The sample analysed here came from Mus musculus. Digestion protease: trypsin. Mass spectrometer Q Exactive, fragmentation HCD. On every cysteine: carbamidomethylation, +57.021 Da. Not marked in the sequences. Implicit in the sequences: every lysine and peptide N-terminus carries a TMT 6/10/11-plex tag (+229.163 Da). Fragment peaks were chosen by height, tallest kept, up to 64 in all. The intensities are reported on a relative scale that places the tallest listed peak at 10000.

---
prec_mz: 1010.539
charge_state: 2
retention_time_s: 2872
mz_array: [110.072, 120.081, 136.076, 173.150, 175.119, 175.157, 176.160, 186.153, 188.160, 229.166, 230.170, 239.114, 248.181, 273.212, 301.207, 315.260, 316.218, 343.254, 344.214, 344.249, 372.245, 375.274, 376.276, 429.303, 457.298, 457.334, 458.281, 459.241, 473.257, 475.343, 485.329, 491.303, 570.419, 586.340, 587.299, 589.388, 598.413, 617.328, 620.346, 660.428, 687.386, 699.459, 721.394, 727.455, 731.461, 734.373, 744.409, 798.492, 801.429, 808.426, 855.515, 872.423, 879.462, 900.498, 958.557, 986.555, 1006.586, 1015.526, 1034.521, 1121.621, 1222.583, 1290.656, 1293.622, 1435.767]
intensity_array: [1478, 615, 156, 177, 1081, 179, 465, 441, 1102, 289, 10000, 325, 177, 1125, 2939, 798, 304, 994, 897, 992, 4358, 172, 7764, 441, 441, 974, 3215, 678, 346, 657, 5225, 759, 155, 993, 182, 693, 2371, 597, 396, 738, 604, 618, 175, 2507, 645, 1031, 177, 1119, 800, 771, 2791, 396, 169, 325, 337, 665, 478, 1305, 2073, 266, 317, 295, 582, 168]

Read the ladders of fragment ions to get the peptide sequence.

At charge 2+, a precursor m/z of 1010.539 gives a neutral mass of 2019.063 Da.

y ladder as read from the C-terminus, with water plus a proton (19.018) as the base:
y1 376.276: +357.258 = K(+229.16)
y2 491.303: +115.027 = D
y3 620.346: +129.043 = E
y4 721.394: +101.048 = T
y5 808.426: +87.032 = S
y7 1034.521: +226.095 = perhaps E + P (order unknown)
y9 1222.583: +188.062 = perhaps G + M, or S + T (order unknown)
y10 1293.622: +71.039 = A
MH+ minus the last y ion: 726.45 = a stretch of undetermined residues

The b ladder begins at 1.007 (a proton) and is read from the N-terminus:
b1 301.207: +300.200 = A with the terminal +229.16
b2 372.245: +71.038 = A
b3 485.329: +113.084 = L/I
b4 598.413: +113.084 = L/I
b5 727.455: +129.042 = E
b6 798.492: +71.037 = A
b7 855.515: +57.023 = G
b8 986.555: +131.040 = M

Together the steps give AALLEAGM<gap 226.095>STEDK, with each open stretch written as its mass. Read L as L or I.

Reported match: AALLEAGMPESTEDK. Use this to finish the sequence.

Gap 226.095 -> PE (226.095)
Whole peptide: calculated 2019.060 Da, measured 2019.063.

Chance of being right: 0.99
Assigned peaks: y1 +K at 376.276; y2 +D at 491.303; y3 +E at 620.346; y4 +T at 721.394; y5 +S at 808.426; y7 +PE at 1034.521; y9 +GM at 1222.583; y10 +A at 1293.622; b1 +A at 301.207; b2 +A at 372.245; b3 +L at 485.329; b4 +L at 598.413; b5 +E at 727.455; b6 +A at 798.492; b7 +G at 855.515; b8 +M at 986.555; a1 at 273.212; a2 at 344.249; a3 at 457.334; a4 at 570.419; a5 at 699.459; a8 at 958.557; intact tag at 230.170